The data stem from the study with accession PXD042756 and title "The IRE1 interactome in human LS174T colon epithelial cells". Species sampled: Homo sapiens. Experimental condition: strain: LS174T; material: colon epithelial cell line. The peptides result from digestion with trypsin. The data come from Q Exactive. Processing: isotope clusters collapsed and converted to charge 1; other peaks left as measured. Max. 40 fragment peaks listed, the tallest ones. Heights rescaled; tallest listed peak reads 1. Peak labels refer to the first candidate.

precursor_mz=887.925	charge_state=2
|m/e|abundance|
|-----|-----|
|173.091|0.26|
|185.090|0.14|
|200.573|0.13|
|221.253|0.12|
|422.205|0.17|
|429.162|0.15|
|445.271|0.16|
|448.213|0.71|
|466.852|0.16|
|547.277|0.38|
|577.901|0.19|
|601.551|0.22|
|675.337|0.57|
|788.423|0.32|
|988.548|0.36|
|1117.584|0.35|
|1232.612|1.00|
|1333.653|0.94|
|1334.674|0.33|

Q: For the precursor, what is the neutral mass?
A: 1773.835 Da, the result of (m/z minus 1.00728) times 2.

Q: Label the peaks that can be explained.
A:
448.213  y4
547.277  y5 +V
675.337  y6 +Q
788.423  y7 +L
988.548  y9 +VT
1117.584  y10 +E
1232.612  y11 +D
1333.653  y12 +T

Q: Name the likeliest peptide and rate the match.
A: ADGPTTDEVTLQVSGER - 99%

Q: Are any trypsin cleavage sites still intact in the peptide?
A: None present.

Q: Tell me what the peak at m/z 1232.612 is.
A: The ion y11 accounts for m/z 1232.612: the last 11 residues (DEVTLQVSGER), charge 1+.